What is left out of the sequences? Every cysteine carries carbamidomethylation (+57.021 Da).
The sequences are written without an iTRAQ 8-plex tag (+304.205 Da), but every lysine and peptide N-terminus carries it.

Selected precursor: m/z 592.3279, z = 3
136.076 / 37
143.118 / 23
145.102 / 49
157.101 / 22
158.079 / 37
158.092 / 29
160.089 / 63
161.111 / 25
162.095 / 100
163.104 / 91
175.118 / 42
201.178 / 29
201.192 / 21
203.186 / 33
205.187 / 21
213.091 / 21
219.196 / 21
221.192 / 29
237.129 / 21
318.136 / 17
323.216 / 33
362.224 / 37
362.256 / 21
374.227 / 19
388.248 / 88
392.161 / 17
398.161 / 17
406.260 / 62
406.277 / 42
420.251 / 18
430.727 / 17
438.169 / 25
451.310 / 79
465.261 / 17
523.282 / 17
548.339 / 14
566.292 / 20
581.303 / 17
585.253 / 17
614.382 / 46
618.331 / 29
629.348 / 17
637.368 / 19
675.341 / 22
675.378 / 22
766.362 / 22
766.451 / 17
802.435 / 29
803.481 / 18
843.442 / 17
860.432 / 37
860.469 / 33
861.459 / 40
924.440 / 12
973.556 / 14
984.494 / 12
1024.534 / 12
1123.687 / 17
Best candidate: TPDGQGLSTYK
P(correct): 99%
Other candidates: n/a
Modified residues: only the fixed ones
Theoretical neutral mass: 1773.9722 Da
Explained intensity: 18%
Bonds covered: 6 of 10
From protein: Ecm29 proteasome adaptor and scaffold (ECPAS, A0ABI7WG39)
Labelled peaks: 136.076 -> immonium Y; 406.260 -> b1; 451.310 -> y1; 614.382 -> y2; 618.331 -> b3; 675.341 -> b4; 860.432 -> b6

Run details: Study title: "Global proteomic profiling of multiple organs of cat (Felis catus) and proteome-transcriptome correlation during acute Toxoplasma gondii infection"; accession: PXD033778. Sampled organism(s): Felis catus. Sample details: time: 7 days post-infection. Peptides were generated by digestion with trypsin. Acquisition was done on TripleTOF 5600.